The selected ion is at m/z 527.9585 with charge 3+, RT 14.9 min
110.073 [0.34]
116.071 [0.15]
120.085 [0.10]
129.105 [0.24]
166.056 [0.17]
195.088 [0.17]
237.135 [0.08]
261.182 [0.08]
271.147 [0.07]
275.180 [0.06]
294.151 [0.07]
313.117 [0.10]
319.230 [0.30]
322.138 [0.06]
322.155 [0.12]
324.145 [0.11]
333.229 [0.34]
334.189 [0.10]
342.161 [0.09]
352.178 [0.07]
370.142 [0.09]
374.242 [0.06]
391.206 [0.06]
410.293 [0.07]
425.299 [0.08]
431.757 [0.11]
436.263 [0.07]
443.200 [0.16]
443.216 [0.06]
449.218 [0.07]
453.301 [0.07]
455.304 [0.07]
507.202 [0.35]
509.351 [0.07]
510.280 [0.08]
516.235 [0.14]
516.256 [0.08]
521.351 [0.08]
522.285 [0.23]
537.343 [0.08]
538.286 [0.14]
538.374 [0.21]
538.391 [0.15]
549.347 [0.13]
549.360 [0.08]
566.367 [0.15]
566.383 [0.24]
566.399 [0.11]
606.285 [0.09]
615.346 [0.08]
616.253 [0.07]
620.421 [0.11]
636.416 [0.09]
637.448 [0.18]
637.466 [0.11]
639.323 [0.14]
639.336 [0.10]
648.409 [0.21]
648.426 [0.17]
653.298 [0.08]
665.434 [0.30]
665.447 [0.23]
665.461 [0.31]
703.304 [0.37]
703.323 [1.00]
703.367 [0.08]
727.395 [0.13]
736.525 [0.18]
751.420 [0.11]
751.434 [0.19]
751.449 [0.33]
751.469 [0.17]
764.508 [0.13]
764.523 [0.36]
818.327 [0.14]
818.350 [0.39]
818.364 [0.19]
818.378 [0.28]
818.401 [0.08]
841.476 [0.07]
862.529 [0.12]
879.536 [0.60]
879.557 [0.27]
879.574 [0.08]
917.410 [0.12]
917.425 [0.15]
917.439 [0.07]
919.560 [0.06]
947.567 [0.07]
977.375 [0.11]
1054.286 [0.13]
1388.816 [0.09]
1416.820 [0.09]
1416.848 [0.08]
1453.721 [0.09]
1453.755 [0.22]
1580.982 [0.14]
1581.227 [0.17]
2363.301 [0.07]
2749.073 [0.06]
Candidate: KPRAIVVDPVHGFM[Oxidation]
Probability: 99%
Modifications: oxidation on M14
Explained intensity: 43%
Bond coverage: 10 of 13
Taxon: Homo sapiens
Matched peaks: 166.056 y1+, 313.117 y2+, 370.142 y3+, 507.202 y4+, 703.323 y6+, 818.350 y7+, 917.425 y8+, 1453.755 y13+, 727.395 y13++, 453.301 b4+, 566.383 b5+, 665.447 b6+, 333.229 b6++, 764.508 b7+, 879.536 b8+, 1416.820 b13+, 639.323 y6-CH4SO+, 436.263 b4-NH3+, 549.347 b5-NH3+, 275.180 b5-NH3++, 648.426 b6-NH3+, 374.242 b7-NH3++, 862.529 b8-NH3+, 431.757 b8-NH3++, 425.299 a4+, 637.448 a6+, 736.525 a7+, 1388.816 a13+, 522.285 precursor-NH3+++, 334.189 internal PVH, 391.206 internal PVHG, 449.218 internal DPVH, 636.416 internal PRAIVV, 110.073 imm(H)

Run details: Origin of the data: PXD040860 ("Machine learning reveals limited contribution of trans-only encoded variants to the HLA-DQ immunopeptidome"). The specimen is from Homo sapiens. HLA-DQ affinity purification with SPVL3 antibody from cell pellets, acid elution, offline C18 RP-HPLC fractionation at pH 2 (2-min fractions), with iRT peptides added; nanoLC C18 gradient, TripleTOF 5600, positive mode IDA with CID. Experimental condition: run type: fraction series; strain: IHW09023; material: HLA-homozygous B lymphoblastoid cells; medium: RPMI with 15% fetal bovine serum and sodium pyruvate; extract: HLA-DQ-bound peptides (SPVL3 antibody affinity eluate); fraction: RP-HPLC fraction 21. Protease treatment was omitted before the peptides were measured. Instrument for these spectra: TripleTOF 5600.